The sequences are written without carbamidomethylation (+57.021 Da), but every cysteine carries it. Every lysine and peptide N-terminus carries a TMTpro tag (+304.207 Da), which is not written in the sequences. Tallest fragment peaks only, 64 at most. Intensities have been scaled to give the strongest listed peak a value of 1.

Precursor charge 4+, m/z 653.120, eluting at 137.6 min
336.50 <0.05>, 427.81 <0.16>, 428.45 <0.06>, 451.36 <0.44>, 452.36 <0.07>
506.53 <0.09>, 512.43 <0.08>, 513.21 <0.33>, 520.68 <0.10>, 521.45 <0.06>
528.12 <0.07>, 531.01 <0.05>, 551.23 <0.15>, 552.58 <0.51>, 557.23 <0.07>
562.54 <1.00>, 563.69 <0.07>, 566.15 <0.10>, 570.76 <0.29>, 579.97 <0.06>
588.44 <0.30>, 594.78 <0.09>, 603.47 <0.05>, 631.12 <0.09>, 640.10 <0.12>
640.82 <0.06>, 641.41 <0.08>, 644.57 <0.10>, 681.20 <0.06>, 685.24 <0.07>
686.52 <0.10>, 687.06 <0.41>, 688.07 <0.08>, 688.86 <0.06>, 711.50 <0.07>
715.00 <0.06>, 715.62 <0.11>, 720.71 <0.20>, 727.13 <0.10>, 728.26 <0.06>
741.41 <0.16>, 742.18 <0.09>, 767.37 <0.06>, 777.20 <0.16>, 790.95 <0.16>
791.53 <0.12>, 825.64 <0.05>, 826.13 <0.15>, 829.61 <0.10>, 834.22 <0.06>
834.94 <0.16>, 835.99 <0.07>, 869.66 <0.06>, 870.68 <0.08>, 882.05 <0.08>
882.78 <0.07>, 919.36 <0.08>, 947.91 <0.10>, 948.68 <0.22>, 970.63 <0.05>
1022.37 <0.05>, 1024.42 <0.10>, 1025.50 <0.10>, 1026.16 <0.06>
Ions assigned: 427.81 b5(2+); 451.36 y1; 452.36 y1 isotope; 552.58 y2; 570.76 b7(2+); 685.24 b9(2+); 715.62 y3; 741.41 b10(2+); 790.95 b11(2+); 829.61 y4; 834.94 b12(2+); 970.63 y14(2+)
First choice: HDIIAWVNDIVSLNYTK
Chance of being right: 0.99
Elemental formula: C108[13C]14H191N25[15N]4O33
Calculated mass: 2608.4510 Da
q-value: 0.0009
Organism: Mus musculus

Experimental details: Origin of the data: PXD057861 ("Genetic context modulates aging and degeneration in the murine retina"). Derived from Mus musculus. Sample conditions: material: retina; mixed conditions: nine mouse strains at 4, 12 and 18 months, both sexes, plus pooled carrier channel. Proteolysis: trypsin. These are CID spectra acquired on Orbitrap Eclipse. Fragment tolerance: 0.5 m/z.